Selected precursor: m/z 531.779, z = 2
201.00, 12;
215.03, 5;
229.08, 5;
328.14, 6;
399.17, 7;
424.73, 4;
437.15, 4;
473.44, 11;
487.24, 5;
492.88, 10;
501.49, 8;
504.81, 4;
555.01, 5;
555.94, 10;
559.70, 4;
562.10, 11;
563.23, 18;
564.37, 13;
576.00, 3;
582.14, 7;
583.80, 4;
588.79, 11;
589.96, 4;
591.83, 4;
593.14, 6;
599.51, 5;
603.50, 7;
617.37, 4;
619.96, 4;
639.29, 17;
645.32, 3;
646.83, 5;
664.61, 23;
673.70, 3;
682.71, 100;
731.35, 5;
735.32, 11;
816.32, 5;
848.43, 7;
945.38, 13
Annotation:
735.32 → y7
848.43 → y8
424.73 → y8²⁺
215.03 → b2
328.14 → b3
399.17 → b4
617.37 → b6
816.32 → b8
945.38 → b9
473.44 → b9²⁺
229.08 → y2-H2O
Candidate: DVLAMSKAEV - 0.99
PTMs: none | Formula: C45H79N11O16S | Calculated monoisotopic mass: 1061.5427 Da | Cleavages seen: 6 of 9 | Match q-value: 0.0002 | Observed mass: 1061.543 Da

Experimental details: The sample under study is from Schizosaccharomyces pombe OY26. The sample: strain: oy26; material: whole cell lysate; extract: in-gel digest with AspN. Proteins were cut into peptides with Asp-N. MS/MS on LTQ Orbitrap Elite, fragmentation by CID. Fragments were measured at unit resolution, so match them within 0.5 m/z.